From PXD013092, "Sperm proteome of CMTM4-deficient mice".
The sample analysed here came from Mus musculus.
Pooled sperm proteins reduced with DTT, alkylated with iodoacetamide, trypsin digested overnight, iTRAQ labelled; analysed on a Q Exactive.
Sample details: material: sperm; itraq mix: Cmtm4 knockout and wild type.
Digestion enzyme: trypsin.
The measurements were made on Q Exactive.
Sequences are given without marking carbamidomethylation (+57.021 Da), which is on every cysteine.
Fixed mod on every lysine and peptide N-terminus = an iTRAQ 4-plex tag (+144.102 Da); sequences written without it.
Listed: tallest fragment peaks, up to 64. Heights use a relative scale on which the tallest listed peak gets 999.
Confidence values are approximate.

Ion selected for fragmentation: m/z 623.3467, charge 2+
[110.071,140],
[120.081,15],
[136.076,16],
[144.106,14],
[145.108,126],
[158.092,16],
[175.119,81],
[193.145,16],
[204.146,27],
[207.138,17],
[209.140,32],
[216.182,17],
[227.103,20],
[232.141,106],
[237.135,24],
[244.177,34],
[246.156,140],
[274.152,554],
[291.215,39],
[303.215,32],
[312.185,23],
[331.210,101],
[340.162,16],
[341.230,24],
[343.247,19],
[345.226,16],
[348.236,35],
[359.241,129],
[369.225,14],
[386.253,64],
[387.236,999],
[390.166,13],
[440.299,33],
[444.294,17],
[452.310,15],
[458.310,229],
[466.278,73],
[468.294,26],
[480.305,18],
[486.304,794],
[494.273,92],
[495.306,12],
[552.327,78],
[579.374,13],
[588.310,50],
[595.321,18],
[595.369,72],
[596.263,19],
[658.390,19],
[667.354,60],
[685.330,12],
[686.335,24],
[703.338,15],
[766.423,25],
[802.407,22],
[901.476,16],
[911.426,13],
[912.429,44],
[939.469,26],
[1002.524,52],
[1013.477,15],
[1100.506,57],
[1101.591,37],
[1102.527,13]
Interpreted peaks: 145.108 is tag ion | 158.092 is y1-NH3 | 175.119 is y1 | 216.182 is a1 | 244.177 is b1 | 246.156 is y2 | 345.226 is b2 | 444.294 is b3 | 588.310 is y5 | 658.390 is b5 | 685.330 is y6-H2O | 703.338 is y6 | 802.407 is y7 | 901.476 is y8 | 1002.524 is y9
Ranked matches: {"VTVVDVNEAR": 0.90}
Modified residues: only the fixed ones
Chemical formula: C50[13C]3H92N15[15N]O18
Precursor mass error: -4.7 ppm
Protein's organism: Mus musculus
Residues whose order the peaks leave open: V6-E8